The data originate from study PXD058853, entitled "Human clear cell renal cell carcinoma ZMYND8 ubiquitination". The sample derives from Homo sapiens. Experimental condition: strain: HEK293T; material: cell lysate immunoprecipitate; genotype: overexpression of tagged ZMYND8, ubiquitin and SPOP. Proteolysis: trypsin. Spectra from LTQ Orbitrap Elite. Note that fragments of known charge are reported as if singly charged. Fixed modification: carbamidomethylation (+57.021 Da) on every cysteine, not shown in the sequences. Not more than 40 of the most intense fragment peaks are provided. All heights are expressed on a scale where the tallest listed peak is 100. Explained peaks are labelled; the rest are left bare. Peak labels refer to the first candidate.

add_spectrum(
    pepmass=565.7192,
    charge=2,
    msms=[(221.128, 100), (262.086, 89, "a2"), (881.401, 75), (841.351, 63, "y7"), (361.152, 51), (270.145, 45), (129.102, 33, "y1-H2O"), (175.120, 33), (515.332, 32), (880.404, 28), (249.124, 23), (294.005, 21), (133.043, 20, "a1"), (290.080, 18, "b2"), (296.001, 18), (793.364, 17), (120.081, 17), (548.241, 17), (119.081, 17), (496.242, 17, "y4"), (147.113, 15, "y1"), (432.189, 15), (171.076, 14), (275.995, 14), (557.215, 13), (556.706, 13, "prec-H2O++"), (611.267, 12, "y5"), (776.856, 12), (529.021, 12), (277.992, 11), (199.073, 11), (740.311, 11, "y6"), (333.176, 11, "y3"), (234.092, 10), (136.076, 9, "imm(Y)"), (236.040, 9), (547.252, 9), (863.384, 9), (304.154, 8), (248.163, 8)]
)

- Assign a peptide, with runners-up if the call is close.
  * CETEDYGEK: 99%

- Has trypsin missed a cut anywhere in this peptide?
  Missed sites: 0.

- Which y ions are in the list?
  y1, y3, y4, y5, y6 and y7.